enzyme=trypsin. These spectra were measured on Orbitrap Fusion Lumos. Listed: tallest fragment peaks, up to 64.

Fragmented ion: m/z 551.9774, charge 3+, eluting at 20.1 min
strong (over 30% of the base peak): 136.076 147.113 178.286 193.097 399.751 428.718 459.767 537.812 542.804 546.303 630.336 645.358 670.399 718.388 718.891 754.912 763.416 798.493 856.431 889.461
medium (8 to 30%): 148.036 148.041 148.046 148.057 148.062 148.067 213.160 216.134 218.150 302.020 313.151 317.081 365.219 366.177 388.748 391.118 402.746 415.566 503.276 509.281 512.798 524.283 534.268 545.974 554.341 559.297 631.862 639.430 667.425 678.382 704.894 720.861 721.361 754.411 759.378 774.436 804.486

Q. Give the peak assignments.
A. 147.113 is y1, 218.150 is y2, 365.219 is y3, 399.751 is b7++, 428.718 is y8++, 509.281 is y14+++, 512.798 is b9++, 545.974 is precursor-H2O+++, 546.303 is precursor-NH3+++, 559.297 is y5, 630.336 is y6, 645.358 is b12++, 670.399 is b6, 718.891 is b13++, 754.411 is b14++, 754.912 is b14++ M+1, 759.378 is y7, 763.416 is y14++, 798.493 is b7, 856.431 is y8

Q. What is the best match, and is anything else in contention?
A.
1) KANRVTKPEAGHFAK [99%]